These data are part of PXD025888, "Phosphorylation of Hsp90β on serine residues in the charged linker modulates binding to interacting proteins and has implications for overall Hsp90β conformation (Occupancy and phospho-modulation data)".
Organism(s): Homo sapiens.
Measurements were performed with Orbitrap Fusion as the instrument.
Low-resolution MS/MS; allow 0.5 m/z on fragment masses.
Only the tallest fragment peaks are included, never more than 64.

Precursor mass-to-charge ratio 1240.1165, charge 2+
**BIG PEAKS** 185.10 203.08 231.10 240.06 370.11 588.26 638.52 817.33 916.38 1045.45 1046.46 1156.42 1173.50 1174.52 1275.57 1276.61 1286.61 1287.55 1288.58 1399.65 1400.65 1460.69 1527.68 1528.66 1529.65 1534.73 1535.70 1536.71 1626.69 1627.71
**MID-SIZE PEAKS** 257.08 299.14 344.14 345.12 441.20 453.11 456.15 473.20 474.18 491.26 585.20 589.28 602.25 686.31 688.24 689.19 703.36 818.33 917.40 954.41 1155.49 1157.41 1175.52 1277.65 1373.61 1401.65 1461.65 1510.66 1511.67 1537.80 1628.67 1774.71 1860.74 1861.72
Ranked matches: {"FSQQQSFVQILQEVNDFAGQR[Label:13C(6)15N(4)]": "firm"}
Chemical formula: C103[13C]6H165N27[15N]4O35
Theoretical neutral mass: 2478.2167 Da
Share of listed intensity explained: 55%
Protein match: Cdc42-interacting protein 4 (TRIP10, Q15642)
Protein positions: 67-87
Protein's organism: Homo sapiens
Order not fixed by the main ion series: F1-Q4, Q5-F7, G19-Q20
Ions assigned: {"185.10": "y1", "370.11": "y3", "441.20": "y4", "473.20": "b4-18", "474.18": "b4-17", "491.26": "b4", "588.26": "y5", "589.28": "y5 M+1", "602.25": "b5-17", "686.31": "y6-17", "688.24": "b6-18", "703.36": "y6", "817.33": "y7", "818.33": "y7 M+1", "916.38": "y8", "917.40": "y8 M+1", "1045.45": "y9", "1046.46": "y9 M+1", "1155.49": "y10-18", "1156.42": "y10-17", "1157.41": "y10-17 M+1", "1173.50": "y10", "1174.52": "y10 M+1", "1286.61": "y11", "1287.55": "y11 M+1", "1399.65": "y12", "1400.65": "y12 M+1", "1510.66": "y13-17", "1511.67": "y13-17 M+1", "1527.68": "y13", "1528.66": "y13 M+1", "1626.69": "y14"}